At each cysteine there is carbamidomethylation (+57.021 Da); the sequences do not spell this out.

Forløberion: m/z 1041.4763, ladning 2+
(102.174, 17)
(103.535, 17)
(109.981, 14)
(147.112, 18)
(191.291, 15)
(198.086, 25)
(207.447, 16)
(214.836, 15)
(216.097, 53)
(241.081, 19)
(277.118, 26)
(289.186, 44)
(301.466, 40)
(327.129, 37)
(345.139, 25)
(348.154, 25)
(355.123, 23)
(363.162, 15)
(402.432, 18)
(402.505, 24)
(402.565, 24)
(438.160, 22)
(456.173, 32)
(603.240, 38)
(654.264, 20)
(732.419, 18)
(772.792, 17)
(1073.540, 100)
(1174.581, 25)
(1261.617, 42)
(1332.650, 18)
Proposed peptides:
#1 EESQFEASTPDETQTIAAK - 0.90
Elemental formula: C87H136N22O37 | Theoretical neutral mass: 2080.9437 Da | Precursor mass error: -2.7 ppm | Share of listed intensity explained: 67% | Bonds covered: 7 of 18 | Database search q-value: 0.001
Peak labels: 147.112 = y1, 198.086 = internal SQ-H2O, 216.097 = internal SQ, 241.081 = b2-H2O, 277.118 = internal FE, 289.186 = y3, 327.129 = internal ESQ-H2O, 345.139 = internal ESQ, 348.154 = internal FEA, 363.162 = internal SQF, 456.173 = b4-H2O, 603.240 = b5-H2O, 732.419 = y7, 1073.540 = y10, 1174.581 = y11, 1261.617 = y12, 1332.650 = y13

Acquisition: The material is from Sus scrofa domesticus. Proteins were subjected to digestion with trypsin. The instrument was Q Exactive HF, and the fragmentation method was HCD.